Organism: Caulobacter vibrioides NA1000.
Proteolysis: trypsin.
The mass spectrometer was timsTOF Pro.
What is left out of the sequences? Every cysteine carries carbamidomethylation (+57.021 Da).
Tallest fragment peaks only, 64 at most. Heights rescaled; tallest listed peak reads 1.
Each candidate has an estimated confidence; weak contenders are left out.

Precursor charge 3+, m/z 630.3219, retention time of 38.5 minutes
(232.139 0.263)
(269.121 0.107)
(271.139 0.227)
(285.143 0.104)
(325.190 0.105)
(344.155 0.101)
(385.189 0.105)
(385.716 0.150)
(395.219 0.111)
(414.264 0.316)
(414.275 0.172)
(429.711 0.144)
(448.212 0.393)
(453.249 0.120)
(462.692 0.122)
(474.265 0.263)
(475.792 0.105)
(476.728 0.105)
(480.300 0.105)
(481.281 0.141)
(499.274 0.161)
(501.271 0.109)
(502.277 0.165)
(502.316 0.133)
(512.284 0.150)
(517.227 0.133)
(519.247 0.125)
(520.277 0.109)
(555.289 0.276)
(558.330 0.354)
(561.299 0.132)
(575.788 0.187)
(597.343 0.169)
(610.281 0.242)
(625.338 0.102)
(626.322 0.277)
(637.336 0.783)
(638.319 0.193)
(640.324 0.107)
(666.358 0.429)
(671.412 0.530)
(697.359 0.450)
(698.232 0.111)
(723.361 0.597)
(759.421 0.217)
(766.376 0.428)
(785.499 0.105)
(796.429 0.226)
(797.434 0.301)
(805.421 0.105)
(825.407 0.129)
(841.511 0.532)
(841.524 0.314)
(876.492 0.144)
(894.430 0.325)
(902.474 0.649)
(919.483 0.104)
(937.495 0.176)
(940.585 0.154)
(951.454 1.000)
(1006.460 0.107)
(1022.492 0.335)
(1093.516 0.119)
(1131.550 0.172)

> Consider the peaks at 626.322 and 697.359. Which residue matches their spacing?
gap=71.037; residue=alanine (A); residue mass=71.037

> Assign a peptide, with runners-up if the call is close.
AGAAGALGGAVAAGQEYIEGR
Probability: 0.99

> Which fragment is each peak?
y_2	232.139
b_4	271.139
y_3-NH3	344.155
y_4	474.265
b_7	512.284
b_9	626.322
y_5	637.336
b_10	697.359
y_6	766.376
b_11	796.429
y_7	894.430
y_8	951.454
y_9	1022.492
y_10	1093.516

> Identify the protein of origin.
OAR protein (CCNA_00974, A0A0H3C6X0), residues 519 to 539.

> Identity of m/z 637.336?
m/z: 637.336 | Ion: y_5 | Description: the last 5 residues (YIEGR), charge 1+